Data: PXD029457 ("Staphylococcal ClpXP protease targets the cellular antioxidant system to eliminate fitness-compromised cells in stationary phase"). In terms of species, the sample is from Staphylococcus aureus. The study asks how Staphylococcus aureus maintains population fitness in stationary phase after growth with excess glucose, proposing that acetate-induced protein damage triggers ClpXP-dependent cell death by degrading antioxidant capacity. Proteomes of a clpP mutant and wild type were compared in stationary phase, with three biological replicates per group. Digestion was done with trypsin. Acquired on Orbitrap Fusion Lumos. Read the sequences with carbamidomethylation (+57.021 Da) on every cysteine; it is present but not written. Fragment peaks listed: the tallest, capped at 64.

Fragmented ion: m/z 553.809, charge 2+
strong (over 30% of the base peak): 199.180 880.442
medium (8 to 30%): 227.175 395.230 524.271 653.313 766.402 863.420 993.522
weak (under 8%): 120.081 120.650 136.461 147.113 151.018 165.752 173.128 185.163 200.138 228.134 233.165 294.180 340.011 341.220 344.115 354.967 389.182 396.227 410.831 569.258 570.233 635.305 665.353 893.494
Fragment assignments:
147.113 → y(1)
294.180 → y(2)
395.230 → y(3)
524.271 → y(4)
653.313 → y(5)
766.402 → y(6)
880.442 → y(7)
993.522 → y(8)
227.175 → b(2)
341.220 → b(3)
635.305 → y(5)-H2O
863.420 → y(7)-NH3
199.180 → a(2)
200.138 → int(LN-CO)
228.134 → int(LN)
120.081 → immonium F
Top hit: LLNLEETFK
Probability correct: 0.99
Elemental formula: C51H83N11O16; Theoretical neutral mass: 1105.6019 Da; Bond coverage: 8 of 8; Precursor neutral mass: 1105.603 Da